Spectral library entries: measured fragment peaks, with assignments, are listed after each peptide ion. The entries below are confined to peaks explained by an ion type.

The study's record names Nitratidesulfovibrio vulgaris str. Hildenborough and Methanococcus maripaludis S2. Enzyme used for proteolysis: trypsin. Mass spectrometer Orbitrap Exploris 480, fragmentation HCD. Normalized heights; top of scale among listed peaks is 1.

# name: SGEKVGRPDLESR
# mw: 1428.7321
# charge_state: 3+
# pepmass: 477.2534
# m/e;norm. int.;label
102.056;0.38;imm. E
175.120;0.70;y1
262.153;0.22;y2
386.220;0.14;y10³⁺
448.245;0.25;y12³⁺
465.247;0.63;y8²⁺
501.268;0.15;b5
504.281;0.17;y4
514.781;1.00;y9²⁺
578.828;0.58;y10²⁺
643.347;0.21;y11²⁺
716.363;0.16;y6
Confidence: 0.99

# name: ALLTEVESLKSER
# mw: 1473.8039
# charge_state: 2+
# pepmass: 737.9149
# m/e;norm. int.;label
157.134;0.38;a2
175.120;0.14;y1
185.129;0.54;b2
187.145;0.05;internal-LT-CO
197.129;0.04;internal-LT-H2O
215.140;0.10;internal-LT
231.098;0.07;internal-TE
298.214;0.20;b3
326.172;0.06;internal-LTE-H2O
330.167;0.04;internal-TEV
344.183;0.05;internal-LTE
381.252;0.10;b4-H2O
391.195;0.20;y3
399.262;0.12;b4
474.264;0.10;y8²⁺
510.295;0.12;b5-H2O
519.291;0.17;y4
528.307;0.08;b5
529.779;0.04;y9-H2O²⁺
538.785;0.11;y9²⁺
580.302;0.04;y10-H2O²⁺
589.309;0.49;y10²⁺
609.365;0.04;b6-H2O
627.376;0.04;b6
632.377;0.11;y5
636.846;0.11;y11-H2O²⁺
645.851;0.56;y11²⁺
693.387;0.03;y12-H2O²⁺
702.393;0.12;y12²⁺
719.408;0.40;y6
830.440;0.05;y7-H2O
848.452;0.74;y7
930.499;0.03;y8-NH3
947.520;0.69;y8
1058.552;0.06;y9-H2O
1059.541;0.03;y9-NH3
1076.563;0.62;y9
1159.601;0.05;y10-H2O
1177.612;1.00;y10
1272.683;0.03;y11-H2O
1290.696;0.30;y11
Confidence: 0.99

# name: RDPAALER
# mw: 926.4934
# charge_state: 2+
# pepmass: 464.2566
# m/e;norm. int.;label
102.055;0.12;imm. E
157.110;0.12;y1-H2O
158.094;0.11;y1-NH3
175.119;0.91;y1
240.136;0.14;internal-PAA
255.112;0.11;b2-NH3
272.138;0.55;b2
304.165;0.38;y2
368.689;0.13;b7-NH3²⁺
455.743;0.69;prec-NH3²⁺
511.264;0.22;b5
624.355;0.16;b6
656.373;1.00;y6
725.400;0.13;a7
753.396;0.34;b7
771.404;0.16;y7
Confidence: 0.98

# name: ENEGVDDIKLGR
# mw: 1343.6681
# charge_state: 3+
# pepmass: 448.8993
# m/e;norm. int.;label
102.055;0.30;a1
129.103;0.48;internal-GV-CO
157.097;0.07;internal-GV
175.120;0.08;y1
187.073;0.05;internal-EG
216.099;0.13;a2
226.083;0.24;b2-H2O
232.142;0.19;y2
237.165;0.08;y4²⁺
244.094;0.10;b2
293.707;0.41;y5²⁺
330.132;0.04;internal-VDD
345.226;0.50;y3
387.154;0.06;internal-GVDD
399.729;0.06;y7-H2O²⁺
400.222;0.08;y7-NH3²⁺
408.734;1.00;y7²⁺
412.147;0.05;b4-H2O
458.268;0.29;y8²⁺
473.321;0.55;y4
486.779;0.59;y9²⁺
542.296;0.33;y10-H2O²⁺
551.300;0.22;y10²⁺
586.407;0.18;y5
701.433;0.14;y6
798.450;0.05;y7-H2O
816.463;0.38;y7
972.556;0.04;y9
Confidence: 0.99